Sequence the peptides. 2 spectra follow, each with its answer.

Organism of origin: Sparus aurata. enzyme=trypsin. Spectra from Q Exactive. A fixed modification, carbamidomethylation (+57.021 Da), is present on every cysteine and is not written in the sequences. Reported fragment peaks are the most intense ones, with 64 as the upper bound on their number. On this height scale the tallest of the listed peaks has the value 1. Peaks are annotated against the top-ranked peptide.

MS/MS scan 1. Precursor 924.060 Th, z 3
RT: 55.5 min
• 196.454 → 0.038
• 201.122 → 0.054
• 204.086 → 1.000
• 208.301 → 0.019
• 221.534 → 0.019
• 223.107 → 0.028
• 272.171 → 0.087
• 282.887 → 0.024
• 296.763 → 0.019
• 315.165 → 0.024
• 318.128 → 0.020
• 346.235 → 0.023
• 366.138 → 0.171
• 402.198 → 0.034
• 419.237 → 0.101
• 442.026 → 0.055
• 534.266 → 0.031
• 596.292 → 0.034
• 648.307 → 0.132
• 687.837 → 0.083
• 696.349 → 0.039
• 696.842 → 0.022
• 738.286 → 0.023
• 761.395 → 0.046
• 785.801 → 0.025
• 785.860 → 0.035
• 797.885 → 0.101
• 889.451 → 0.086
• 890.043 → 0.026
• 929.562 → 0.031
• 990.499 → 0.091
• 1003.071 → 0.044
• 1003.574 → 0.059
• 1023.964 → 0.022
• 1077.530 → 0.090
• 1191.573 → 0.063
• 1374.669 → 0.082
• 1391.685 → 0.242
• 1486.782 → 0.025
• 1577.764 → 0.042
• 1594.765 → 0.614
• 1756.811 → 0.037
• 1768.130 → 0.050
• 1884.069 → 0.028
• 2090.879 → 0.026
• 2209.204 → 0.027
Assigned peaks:
272.171: y2
419.237: y3
534.266: y4
648.307: y5
761.395: y6
889.451: y7
990.499: y8
1077.530: y9
1191.573: y10
596.292: y10^2+
201.122: b2
315.165: b3
402.198: b4
204.086: oxonium HexNAc
366.138: oxonium HexHexNAc
696.349: Y0^2+
797.885: Y1^2+
1391.685: Y0
1594.765: Y1
Shortlist:
1) SIN(HexNAc2Hex6)STQINDFPR [90%]

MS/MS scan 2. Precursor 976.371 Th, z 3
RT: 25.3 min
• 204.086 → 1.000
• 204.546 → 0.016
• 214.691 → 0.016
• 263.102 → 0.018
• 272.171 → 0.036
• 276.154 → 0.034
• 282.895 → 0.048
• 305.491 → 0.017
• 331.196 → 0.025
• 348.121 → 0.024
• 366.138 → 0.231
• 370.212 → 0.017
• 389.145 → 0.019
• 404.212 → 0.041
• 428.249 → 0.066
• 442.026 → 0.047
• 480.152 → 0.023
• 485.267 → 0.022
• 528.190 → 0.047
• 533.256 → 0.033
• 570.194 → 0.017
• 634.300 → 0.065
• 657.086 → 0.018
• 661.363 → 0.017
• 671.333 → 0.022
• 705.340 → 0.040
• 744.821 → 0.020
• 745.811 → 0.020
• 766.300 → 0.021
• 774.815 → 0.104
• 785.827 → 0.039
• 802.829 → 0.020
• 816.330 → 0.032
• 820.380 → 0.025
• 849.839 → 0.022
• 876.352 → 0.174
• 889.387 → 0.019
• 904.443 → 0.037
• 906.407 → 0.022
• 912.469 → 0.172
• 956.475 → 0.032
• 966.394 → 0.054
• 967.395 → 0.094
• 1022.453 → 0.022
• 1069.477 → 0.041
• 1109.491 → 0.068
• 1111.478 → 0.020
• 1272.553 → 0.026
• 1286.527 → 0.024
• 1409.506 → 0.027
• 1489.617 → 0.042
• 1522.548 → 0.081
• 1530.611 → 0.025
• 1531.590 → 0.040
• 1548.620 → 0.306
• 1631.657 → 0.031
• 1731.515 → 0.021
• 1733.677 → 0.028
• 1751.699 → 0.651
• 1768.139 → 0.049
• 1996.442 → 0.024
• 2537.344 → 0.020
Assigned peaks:
276.154: y2
404.212: y3
533.256: y4
634.300: y5
705.340: y6
906.407: y8
1069.477: y9
1286.527: y11
263.102: b2
480.152: b4
889.387: y8-NH3
204.086: oxonium HexNAc
366.138: oxonium HexHexNAc
528.190: oxonium Hex2HexNAc
774.815: Y0^2+
876.352: Y1^2+
1548.620: Y0
1751.699: Y1
Shortlist:
1) FDGCYSN(HexNAc2Hex6)ATEQEK [90%]